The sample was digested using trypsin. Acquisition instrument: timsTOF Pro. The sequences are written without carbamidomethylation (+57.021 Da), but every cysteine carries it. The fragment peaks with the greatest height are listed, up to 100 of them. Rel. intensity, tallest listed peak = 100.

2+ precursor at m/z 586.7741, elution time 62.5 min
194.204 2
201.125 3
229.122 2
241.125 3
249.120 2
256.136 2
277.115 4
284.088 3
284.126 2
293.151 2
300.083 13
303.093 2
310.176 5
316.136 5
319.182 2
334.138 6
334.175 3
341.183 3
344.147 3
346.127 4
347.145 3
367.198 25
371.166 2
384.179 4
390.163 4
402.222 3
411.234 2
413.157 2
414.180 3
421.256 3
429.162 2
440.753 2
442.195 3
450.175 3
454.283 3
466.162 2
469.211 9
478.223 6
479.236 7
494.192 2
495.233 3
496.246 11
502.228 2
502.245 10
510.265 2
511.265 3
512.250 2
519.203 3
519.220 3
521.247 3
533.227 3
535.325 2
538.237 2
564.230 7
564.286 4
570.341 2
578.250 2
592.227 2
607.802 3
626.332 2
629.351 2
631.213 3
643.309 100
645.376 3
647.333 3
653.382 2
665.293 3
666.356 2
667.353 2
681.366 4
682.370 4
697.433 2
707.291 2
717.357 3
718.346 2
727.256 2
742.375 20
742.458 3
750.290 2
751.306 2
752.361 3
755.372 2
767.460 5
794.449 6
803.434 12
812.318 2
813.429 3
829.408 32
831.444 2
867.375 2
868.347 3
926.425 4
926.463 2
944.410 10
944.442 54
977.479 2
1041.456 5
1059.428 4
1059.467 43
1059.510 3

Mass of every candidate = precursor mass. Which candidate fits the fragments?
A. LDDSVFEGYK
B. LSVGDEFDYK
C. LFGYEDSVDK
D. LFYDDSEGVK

Best fit: A
b and y ions with a match: 10 for A, 3 for B, 1 for C and 1 for D.

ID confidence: 0.99
Assignments:
- a2, 201.125
- b2, 229.122
- y2-NH3, 293.151
- y2, 310.176
- SVF internal, 334.175
- b3, 344.147
- y3, 367.198
- y4-H2O, 478.223
- y4, 496.246
- y5, 643.309
- y6, 742.375
- y7, 829.408
- y8-H2O, 926.425
- y8, 944.442
- y9-H2O, 1041.456
- y9, 1059.467